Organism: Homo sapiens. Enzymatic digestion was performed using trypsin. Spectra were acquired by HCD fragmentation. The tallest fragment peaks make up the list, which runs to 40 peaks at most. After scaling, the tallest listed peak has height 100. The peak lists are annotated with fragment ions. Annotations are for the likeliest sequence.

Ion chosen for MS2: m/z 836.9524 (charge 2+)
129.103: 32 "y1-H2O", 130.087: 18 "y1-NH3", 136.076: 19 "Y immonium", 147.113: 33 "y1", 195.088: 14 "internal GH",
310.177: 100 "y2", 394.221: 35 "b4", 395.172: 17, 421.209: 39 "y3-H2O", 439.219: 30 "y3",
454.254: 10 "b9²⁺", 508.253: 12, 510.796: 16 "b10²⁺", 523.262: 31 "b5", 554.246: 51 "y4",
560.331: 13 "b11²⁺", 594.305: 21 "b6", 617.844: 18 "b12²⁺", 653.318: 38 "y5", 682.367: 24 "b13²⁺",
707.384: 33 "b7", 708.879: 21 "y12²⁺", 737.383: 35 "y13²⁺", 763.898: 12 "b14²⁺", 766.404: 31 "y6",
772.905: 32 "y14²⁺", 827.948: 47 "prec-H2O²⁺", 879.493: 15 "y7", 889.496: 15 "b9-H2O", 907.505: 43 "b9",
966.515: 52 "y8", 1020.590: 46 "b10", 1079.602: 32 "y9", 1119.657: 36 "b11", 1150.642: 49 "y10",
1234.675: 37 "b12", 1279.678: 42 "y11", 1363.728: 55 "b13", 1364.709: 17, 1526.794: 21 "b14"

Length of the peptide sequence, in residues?
15 residues in total.

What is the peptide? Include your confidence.
KAGHEALSIIVDEYK
ID confidence: firm, 99%

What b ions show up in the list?
b4, b5, b6, b7, b9, b10, b11, b12, b13 and b14.

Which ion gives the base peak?
The peak at m/z 310.177 is assigned to y2, which represents the last 2 residues (YK), charge 1+.

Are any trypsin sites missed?
1 left uncut: after K1.